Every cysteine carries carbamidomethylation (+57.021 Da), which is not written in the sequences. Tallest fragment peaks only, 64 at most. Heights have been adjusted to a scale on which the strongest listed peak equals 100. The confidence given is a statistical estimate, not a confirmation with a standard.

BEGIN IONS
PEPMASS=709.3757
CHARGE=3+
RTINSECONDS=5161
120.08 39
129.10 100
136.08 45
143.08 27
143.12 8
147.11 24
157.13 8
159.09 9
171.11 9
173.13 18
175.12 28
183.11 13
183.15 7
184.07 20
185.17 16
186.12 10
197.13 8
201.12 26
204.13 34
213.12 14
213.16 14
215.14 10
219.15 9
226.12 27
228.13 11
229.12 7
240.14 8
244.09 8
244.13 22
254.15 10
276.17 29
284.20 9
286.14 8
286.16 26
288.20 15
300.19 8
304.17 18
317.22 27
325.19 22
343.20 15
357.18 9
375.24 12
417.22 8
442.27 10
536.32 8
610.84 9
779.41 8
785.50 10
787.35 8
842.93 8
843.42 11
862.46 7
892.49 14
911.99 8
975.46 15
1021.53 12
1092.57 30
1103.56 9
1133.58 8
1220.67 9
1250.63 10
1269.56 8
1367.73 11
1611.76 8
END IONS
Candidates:
* [Carbamyl]-VTVVFSTVFKDDDDVVIGK | 99%
Mass error: +5.2 ppm
Intensity explained: 43%
Bonds covered: 11 of 18
Taxon: Homo sapiens
Residues whose order the peaks leave open: F5-V8
Fragment ions:
mz,ion
147.11,y1
204.13,y2
317.22,y3
975.46,y9
1103.56,y10
1250.63,y11
842.93,y15 2+
143.08,b1
244.13,b2
343.20,b3
442.27,b4
1611.76,b14
129.10,y1-H2O
186.12,y2-H2O
300.19,y3-NH3
226.12,b2-H2O
325.19,b3-H2O
375.24,internal-VFK
120.08,imm. F
843.42,y15 2+ M+1

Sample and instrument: The sample under study is from Homo sapiens. Recorded for this sample: clinical group: histologically normal; time: adult; material: natural killer cells; extract: basic reversed-phase peptide fractionation; method: basic reversed-phase fractionation, LTQ Orbitrap Elite; fraction: 26. Enzymatic digestion was performed using trypsin. Ions fragmented via HCD.